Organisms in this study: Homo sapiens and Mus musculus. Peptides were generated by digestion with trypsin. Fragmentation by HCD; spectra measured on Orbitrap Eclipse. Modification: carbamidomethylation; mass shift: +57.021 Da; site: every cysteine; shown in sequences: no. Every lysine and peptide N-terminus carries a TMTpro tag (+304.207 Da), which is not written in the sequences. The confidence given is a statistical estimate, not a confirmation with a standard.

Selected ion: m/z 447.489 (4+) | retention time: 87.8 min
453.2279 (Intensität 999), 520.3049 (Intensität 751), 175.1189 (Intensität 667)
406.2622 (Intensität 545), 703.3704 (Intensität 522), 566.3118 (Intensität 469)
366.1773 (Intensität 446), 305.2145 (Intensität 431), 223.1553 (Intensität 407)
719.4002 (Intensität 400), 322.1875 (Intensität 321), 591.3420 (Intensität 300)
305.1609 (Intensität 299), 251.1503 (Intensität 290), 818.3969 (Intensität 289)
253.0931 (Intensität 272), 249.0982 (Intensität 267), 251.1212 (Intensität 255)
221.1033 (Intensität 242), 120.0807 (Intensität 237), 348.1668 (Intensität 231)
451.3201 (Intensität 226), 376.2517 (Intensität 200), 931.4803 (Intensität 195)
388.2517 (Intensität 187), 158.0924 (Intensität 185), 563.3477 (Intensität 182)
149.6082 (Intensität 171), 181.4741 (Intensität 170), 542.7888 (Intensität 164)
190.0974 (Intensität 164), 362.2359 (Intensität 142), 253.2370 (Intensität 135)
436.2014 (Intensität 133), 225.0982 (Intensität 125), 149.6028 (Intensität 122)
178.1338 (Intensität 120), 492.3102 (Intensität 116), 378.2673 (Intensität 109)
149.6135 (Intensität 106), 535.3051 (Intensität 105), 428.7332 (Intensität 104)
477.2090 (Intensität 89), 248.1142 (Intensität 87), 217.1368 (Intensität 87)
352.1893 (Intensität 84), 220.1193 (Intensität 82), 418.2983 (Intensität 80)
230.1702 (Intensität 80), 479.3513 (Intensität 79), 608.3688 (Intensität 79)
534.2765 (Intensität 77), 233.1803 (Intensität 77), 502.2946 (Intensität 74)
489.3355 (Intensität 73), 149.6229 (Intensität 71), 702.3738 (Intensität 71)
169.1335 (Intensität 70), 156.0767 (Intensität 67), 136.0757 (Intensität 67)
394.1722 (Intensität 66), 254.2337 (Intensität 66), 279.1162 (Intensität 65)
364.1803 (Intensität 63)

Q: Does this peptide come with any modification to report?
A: No reportable modification.

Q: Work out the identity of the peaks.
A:
mz,ion
120.0807,Imm-F
158.0924,y(1)-17
175.1189,y(1)
223.1553,internal HL-28
225.0982,internal DH-28
251.1212,internal MF-28
251.1503,internal HL
253.0931,internal DH
279.1162,internal MF
305.1609,y(2)-17
305.2145,cleaved tag
322.1875,y(2)
352.1893,y(5)^2
366.1773,internal HLD
378.2673,a(1)
406.2622,b(1)
428.7332,b(5)^2
436.2014,y(3)-17
453.2279,y(3)
492.3102,a(2)
502.2946,b(2)-18
520.3049,b(2)
534.2765,b(7)-17^2
542.7888,b(7)^2
563.3477,a(3)
566.3118,y(4)
591.3420,b(3)
702.3738,b(4)-17
703.3704,y(5)
719.4002,b(4)
818.3969,y(6)
931.4803,y(7)

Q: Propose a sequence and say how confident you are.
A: TNAQHLDHIMFR
How sure: 0.99
Alternative assignments: none close